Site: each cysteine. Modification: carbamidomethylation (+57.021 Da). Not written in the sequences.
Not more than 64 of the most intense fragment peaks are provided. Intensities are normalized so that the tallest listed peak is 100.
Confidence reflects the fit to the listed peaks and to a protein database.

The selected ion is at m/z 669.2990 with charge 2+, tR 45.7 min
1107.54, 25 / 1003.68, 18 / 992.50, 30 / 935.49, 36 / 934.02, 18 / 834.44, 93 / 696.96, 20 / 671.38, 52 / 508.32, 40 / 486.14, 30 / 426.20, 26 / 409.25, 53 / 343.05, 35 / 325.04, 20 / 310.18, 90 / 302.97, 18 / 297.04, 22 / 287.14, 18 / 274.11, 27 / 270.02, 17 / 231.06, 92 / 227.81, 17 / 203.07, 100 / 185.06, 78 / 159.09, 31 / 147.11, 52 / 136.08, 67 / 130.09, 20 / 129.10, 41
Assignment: DDDGTYYVVYK
Conf.: confident
Chemical formula: C61H84N12O22
Monoisotopic mass: 1336.5823 Da
Explained intensity: 74%
Bonds covered: 9 of 10
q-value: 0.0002
From protein: DNA, SC005 (AO090005000064, Q2UTD2)
Species: Aspergillus oryzae
Measured neutral mass: 1336.583 Da
Peak assignments: 129.10: y1-H2O; 130.09: y1-NH3; 136.08: Y immonium; 147.11: y1; 203.07: a2; 231.06: b2; 274.11: internal DGT; 310.18: y2; 409.25: y3; 426.20: internal YYV; 486.14: b5-H2O; 508.32: y4; 671.38: y5; 834.44: y6; 935.49: y7; 992.50: y8; 1107.54: y9

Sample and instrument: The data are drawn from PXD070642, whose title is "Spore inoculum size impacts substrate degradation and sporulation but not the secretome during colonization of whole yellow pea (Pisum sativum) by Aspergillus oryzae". Species listed for the study: Lathyrus oleraceus and Aspergillus oryzae RIB40. Conditions of this sample: material: aqueous extract of colonized pea; time: 7 days; medium: whole yellow pea (solid-state fermentation). Protein digestion was performed with trypsin. Instrument | Orbitrap Exploris 480.